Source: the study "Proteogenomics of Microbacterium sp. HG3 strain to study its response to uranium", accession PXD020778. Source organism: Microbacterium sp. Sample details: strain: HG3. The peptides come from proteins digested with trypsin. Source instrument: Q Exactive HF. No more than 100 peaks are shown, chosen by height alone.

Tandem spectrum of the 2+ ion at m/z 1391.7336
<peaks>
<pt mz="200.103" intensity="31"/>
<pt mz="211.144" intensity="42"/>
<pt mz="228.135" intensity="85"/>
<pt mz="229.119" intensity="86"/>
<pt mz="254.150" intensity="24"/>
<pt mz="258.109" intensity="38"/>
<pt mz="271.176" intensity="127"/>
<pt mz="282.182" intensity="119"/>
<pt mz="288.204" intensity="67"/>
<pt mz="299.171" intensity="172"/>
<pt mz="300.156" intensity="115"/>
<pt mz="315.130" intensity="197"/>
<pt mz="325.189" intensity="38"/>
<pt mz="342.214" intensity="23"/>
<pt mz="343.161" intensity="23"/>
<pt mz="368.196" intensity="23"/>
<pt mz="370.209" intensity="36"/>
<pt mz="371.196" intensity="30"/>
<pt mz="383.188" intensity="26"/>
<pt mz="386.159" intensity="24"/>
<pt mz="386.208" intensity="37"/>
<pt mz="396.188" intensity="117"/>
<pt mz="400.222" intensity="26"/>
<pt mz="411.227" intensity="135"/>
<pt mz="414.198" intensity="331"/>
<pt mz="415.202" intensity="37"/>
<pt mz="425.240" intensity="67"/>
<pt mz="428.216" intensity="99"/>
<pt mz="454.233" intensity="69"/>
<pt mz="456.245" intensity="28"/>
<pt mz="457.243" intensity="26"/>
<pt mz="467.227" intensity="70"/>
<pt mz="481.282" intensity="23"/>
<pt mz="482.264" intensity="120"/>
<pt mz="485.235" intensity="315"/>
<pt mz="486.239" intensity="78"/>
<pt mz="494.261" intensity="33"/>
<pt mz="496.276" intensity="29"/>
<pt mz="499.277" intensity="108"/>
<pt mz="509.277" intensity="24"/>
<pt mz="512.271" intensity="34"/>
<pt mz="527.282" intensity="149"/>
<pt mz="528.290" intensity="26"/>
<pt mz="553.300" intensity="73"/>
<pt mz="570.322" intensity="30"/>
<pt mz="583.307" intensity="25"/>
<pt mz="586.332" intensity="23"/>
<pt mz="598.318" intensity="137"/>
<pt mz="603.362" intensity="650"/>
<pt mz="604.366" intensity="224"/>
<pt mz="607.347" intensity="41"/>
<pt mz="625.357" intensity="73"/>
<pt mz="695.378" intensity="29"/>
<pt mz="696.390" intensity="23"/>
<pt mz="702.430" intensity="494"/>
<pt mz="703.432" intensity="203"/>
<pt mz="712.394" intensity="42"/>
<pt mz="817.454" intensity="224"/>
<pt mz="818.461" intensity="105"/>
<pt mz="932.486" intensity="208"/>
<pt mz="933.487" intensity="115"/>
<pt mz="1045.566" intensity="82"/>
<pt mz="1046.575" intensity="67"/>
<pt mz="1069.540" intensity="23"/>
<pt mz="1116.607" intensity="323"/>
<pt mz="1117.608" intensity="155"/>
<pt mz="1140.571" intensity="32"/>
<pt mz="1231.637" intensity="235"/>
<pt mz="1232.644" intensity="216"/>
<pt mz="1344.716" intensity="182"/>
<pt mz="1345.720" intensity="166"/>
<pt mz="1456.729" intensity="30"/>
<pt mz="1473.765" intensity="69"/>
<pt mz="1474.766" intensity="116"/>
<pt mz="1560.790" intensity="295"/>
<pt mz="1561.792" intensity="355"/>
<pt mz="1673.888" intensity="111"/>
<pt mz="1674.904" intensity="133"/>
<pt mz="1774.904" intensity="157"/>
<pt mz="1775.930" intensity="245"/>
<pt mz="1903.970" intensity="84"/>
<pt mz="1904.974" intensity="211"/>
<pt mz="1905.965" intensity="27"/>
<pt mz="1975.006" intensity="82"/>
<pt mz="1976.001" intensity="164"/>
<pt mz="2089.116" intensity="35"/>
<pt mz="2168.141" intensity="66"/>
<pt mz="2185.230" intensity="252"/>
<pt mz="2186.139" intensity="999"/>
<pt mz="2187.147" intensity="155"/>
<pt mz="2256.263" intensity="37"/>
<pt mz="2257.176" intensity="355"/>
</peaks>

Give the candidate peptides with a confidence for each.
{"IDAAGVAPLAETLSEIDAIDDVPAFLR": 0.99}

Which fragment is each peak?
200.103 → internal AAG
211.144 → internal PL
228.135 → internal AGV
229.119 → b2+
258.109 → internal DAA
271.176 → y2-NH3+
282.182 → internal APL
288.204 → y2+
299.171 → internal AAGV
300.156 → b3+
315.130 → internal DAAG
325.189 → internal GVAP
371.196 → b4+
400.222 → a5+
411.227 → internal PLAE
428.216 → b5+
509.277 → b6-H2O+
512.271 → internal PLAET
527.282 → b6+
528.290 → b6+ isotope
570.322 → a7+
586.332 → y5-NH3+
598.318 → b7+
603.362 → y5+
604.366 → y5+ isotope
625.357 → internal PLAETL
695.378 → b8+
702.430 → y6+
703.432 → y6+ isotope
817.454 → y7+
818.461 → y7+ isotope
932.486 → y8+
933.487 → y8+ isotope
1045.566 → y9+
1046.575 → y9+ isotope
1116.607 → y10+
1117.608 → y10+ isotope
1231.637 → y11+
1232.644 → y11+ isotope
1344.716 → y12+
1345.720 → y12+ isotope
1456.729 → y13-NH3+
1473.765 → y13+
1474.766 → y13+ isotope
1560.790 → y14+
1561.792 → y14+ isotope
1673.888 → y15+
1674.904 → y15+ isotope
1774.904 → y16+
1903.970 → y17+
1975.006 → y18+
1976.001 → y18+ isotope
2168.141 → y20-NH3+